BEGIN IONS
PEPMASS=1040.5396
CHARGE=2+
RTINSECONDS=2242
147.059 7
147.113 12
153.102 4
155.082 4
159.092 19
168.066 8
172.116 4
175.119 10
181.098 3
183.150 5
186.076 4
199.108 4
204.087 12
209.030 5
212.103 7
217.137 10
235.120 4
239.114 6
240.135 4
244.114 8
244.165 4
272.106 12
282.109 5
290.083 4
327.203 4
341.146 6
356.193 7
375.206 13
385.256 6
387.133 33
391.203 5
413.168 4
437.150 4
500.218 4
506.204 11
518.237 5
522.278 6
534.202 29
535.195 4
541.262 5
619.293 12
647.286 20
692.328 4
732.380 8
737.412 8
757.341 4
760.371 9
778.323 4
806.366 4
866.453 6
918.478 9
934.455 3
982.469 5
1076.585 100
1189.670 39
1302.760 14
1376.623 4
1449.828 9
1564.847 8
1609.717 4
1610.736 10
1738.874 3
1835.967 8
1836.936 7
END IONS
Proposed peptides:
1. MIPC(pam)DFILPIETHNPIR | 90%
PTMs: propionamide on C4
Theoretical neutral mass: 2079.0645 Da
Mass error: +0.1 ppm
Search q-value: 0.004
Observed mass: 2079.065 Da
Labelled peaks:
175.119  y1 +R
385.256  y3 +PI
737.412  y6 +THN
866.453  y7 +E
1076.585  y9 +PI
1189.670  y10 +L
1302.760  y11 +I
1449.828  y12 +F
1564.847  y13 +D
1738.874  y14 +C(pam)
1835.967  y15 +P
918.478  y15(2+)
778.323  b6
217.137  a2
387.133  internal-PC(pam)D
437.150  internal-C(pam)DF
500.218  internal-IPC(pam)D
534.202  internal-PC(pam)DF
647.286  internal-PC(pam)DFI
760.371  internal-PC(pam)DFIL

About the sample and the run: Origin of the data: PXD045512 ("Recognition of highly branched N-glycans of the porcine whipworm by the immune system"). Source species: Trichuris suis. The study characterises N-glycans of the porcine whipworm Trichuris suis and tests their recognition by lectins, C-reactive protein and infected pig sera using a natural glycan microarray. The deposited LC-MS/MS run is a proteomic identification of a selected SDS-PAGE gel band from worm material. Digestion was done with trypsin. MS used: Q Exactive.